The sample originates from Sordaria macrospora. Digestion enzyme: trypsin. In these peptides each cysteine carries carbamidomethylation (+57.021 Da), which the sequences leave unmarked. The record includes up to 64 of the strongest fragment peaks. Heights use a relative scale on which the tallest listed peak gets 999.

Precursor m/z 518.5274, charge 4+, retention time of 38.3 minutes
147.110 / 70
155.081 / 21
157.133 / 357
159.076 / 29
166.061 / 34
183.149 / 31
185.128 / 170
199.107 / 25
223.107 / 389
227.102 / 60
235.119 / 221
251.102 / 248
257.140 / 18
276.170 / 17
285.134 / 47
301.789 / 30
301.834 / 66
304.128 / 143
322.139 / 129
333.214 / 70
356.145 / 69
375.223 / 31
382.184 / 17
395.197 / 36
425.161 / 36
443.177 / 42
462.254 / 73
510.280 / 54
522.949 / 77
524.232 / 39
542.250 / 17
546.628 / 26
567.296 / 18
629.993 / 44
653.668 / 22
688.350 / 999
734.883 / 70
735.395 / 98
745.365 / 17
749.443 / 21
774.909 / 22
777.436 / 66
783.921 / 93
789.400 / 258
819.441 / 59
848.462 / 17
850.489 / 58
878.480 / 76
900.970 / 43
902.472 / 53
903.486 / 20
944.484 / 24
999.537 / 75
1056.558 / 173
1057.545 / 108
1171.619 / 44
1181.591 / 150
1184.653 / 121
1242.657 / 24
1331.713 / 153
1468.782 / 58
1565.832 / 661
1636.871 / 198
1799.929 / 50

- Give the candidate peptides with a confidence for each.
  1. LASYAPHFKGPITPEESVK	confident

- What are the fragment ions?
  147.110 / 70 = y(1)
155.081 / 21 = int GP
157.133 / 357 = a(2)
159.076 / 29 = int AS
166.061 / 34 = unassigned
183.149 / 31 = unassigned
185.128 / 170 = b(2)
199.107 / 25 = int TP
223.107 / 389 = int SY-CO
227.102 / 60 = int PE
235.119 / 221 = int PH
251.102 / 248 = int SY
257.140 / 18 = int HF-CO
276.170 / 17 = int FK
285.134 / 47 = int HF
301.789 / 30 = unassigned
301.834 / 66 = unassigned
304.128 / 143 = int ASY-H2O
322.139 / 129 = int ASY
333.214 / 70 = y(3)
356.145 / 69 = int PEE
375.223 / 31 = unassigned
382.184 / 17 = int PHF
395.197 / 36 = y(7)++
425.161 / 36 = unassigned
443.177 / 42 = int PEES
462.254 / 73 = y(4)
510.280 / 54 = int PHFK
522.949 / 77 = unassigned
524.232 / 39 = unassigned
542.250 / 17 = unassigned
546.628 / 26 = unassigned
567.296 / 18 = unassigned
629.993 / 44 = unassigned
653.668 / 22 = unassigned
688.350 / 999 = y(6)
734.883 / 70 = y(13)++
735.395 / 98 = unassigned
745.365 / 17 = unassigned
749.443 / 21 = unassigned
774.909 / 22 = y(14)-NH3++
777.436 / 66 = unassigned
783.921 / 93 = unassigned
789.400 / 258 = y(7)
819.441 / 59 = unassigned
848.462 / 17 = unassigned
850.489 / 58 = unassigned
878.480 / 76 = unassigned
900.970 / 43 = unassigned
902.472 / 53 = y(8)
903.486 / 20 = unassigned
944.484 / 24 = unassigned
999.537 / 75 = y(9)
1056.558 / 173 = y(10)
1057.545 / 108 = unassigned
1171.619 / 44 = unassigned
1181.591 / 150 = unassigned
1184.653 / 121 = y(11)
1242.657 / 24 = unassigned
1331.713 / 153 = y(12)
1468.782 / 58 = y(13)
1565.832 / 661 = y(14)
1636.871 / 198 = y(15)
1799.929 / 50 = y(16)

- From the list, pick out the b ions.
  b2.

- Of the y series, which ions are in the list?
  y1, y3, y4, y6, y7, y8, y9, y10, y11, y12, y13, y14, y15 and y16.

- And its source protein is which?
  Short chain dehydrogenase (SMACR_01191, A0A8S8ZXZ9), residues 225 to 243.

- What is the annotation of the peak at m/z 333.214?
  The signal at m/z 333.214 corresponds to y(3), namely the last 3 residues (SVK), charge 1+.